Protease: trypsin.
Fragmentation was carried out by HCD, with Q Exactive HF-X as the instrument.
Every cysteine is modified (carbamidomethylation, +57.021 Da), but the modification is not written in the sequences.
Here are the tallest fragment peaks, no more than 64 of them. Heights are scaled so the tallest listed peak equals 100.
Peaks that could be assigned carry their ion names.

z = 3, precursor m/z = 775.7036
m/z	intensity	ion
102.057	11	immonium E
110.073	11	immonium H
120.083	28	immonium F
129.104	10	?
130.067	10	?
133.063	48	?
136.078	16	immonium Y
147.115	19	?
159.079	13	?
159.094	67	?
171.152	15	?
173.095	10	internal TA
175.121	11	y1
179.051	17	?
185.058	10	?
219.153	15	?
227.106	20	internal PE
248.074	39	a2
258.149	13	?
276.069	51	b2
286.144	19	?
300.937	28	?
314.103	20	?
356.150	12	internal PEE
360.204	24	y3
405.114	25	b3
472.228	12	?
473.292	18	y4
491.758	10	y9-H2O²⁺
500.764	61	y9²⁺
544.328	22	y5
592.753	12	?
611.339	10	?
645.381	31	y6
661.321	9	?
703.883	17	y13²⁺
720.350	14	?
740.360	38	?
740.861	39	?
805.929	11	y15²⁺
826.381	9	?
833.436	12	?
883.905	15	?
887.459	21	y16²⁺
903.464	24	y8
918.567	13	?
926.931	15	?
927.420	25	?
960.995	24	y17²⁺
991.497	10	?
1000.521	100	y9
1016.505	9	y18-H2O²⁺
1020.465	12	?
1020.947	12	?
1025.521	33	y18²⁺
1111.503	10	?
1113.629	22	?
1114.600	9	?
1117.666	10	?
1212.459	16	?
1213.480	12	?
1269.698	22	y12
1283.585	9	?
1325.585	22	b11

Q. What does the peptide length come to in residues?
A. Peptide length = 20 residues.

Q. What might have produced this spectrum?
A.
1. N[Deamidated]CEFYGFHGVLPEETALGQR [0.99]

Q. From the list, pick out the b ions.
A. b2, b3 and b11.